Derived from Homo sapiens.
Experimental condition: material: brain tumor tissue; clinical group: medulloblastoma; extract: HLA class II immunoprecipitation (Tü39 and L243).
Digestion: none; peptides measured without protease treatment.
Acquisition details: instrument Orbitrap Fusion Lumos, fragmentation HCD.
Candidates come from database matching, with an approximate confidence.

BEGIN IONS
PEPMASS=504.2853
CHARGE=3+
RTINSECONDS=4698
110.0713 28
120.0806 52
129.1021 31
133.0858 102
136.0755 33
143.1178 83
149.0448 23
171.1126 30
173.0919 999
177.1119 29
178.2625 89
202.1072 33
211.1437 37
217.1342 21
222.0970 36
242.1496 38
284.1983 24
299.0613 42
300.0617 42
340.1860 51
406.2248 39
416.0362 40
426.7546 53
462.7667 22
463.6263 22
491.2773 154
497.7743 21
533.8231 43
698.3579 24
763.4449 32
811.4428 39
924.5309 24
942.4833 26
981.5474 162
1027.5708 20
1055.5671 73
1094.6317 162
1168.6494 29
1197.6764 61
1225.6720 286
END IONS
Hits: {"GIIQQVGRELMIPG": "confident"}
Modified residues: none | Chemical formula: C66H115N19O19S | Calculated mass: 1509.8337 Da | Intensity explained: 66% | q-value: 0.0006 | Source protein: Dihydropyrimidinase-related protein 5 (DPYSL5, Q9BPU6) | Protein positions: 33-46 | Species: Homo sapiens
What each peak is:
143.1178  a2
171.1126  b2
173.0919  y2
211.1437  IP internal
242.1496  IQ internal
284.1983  b3
426.7546  b8²⁺
491.2773  b9²⁺
981.5474  b9
1094.6317  b10
1197.6764  a11
1225.6720  b11